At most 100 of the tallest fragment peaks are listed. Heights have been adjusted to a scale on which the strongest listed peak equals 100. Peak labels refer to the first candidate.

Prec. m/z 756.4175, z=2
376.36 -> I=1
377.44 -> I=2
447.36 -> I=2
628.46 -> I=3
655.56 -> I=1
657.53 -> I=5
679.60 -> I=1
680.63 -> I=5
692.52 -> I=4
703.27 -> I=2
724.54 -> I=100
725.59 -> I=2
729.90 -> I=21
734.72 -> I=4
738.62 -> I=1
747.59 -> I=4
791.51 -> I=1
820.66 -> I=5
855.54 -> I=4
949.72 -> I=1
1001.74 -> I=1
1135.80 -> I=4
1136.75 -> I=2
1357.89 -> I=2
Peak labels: 376.36 (y1); 377.44 (b1); 447.36 (y2); 657.53 (y4); 692.52 (b3); 747.59 (parent-H2O++); 820.66 (y5); 855.54 (b4); 949.72 (y6); 1135.80 (y7); 1136.75 (b7)
Rank 1: (+229.16)-M(+15.99)WEYPIAK(+229.16)
Confidence: fairly high
Modified residues: a TMT 6/10/11-plex tag on the N-terminus, oxidation on M1 and a TMT 6/10/11-plex tag on K8
Calculated monoisotopic mass: 1510.8260 Da
Matched intensity: 18%
Taxon: Mus musculus
Observed mass: 1510.820 Da
Specificity: one end was not made by the enzyme
Order not shown by the fragments: P5-I6

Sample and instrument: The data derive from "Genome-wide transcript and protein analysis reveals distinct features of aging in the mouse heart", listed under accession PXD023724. The sample comes from Mus musculus. Experimental condition: strain: Diversity Outbred; material: heart; mixed in run: 10 mice of ages 6, 12 and 18 months, both sexes. The proteins were cleaved with trypsin. Instrument: Orbitrap Fusion, CID. Fragment masses are of low resolution, good to about 0.5 m/z.